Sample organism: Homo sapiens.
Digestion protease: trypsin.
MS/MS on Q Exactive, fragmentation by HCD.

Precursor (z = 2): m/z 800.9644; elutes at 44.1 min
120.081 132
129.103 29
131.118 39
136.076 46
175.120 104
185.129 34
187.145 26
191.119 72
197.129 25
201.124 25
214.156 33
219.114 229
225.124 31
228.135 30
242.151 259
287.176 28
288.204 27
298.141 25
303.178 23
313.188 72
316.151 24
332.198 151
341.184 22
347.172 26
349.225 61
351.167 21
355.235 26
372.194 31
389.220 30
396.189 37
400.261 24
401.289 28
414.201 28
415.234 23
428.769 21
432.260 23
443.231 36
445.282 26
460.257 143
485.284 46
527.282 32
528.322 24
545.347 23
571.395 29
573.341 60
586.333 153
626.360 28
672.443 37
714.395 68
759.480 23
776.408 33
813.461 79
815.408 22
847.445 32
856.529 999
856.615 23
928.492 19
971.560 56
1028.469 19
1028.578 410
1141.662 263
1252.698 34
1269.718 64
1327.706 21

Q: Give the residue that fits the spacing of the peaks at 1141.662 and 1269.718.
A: With a residue mass of 128.059, glutamine (Q) matches the gap of 128.056.

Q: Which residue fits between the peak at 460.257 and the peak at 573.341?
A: The interval measures 113.084 and matches leucine or isoleucine (L/I), residue mass 113.084.

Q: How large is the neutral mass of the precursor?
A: The m/z less the proton mass (1.00728), all multiplied by 2, is 1599.914 Da.

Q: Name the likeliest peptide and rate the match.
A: FALQLGDPSTGLLIR [0.99]

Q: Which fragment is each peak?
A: 175.120: y1; 288.204: y2; 401.289: y3; 571.395: y5; 672.443: y6; 759.480: y7; 856.529: y8; 428.769: y8++; 971.560: y9; 1028.578: y10; 1141.662: y11; 1269.718: y12; 219.114: b2; 332.198: b3; 460.257: b4; 573.341: b5; 1252.698: y12-NH3; 626.360: y12-H2O++; 443.231: b4-NH3; 191.119: a2; 432.260: a4; 545.347: a5; 185.129: AL internal; 214.156: LQ-CO internal; 242.151: LQ internal; 313.188: ALQ internal; 355.235: LQL internal; 414.201: QLGD internal; 120.081: Imm-F

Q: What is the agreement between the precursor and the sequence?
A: Referenced to the computed m/z of 800.9565, the error is +9.9 ppm.

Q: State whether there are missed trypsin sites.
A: Count: 0.

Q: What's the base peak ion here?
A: The signal at m/z 856.529 is annotated y8: the last 8 residues (PSTGLLIR), charge 1+.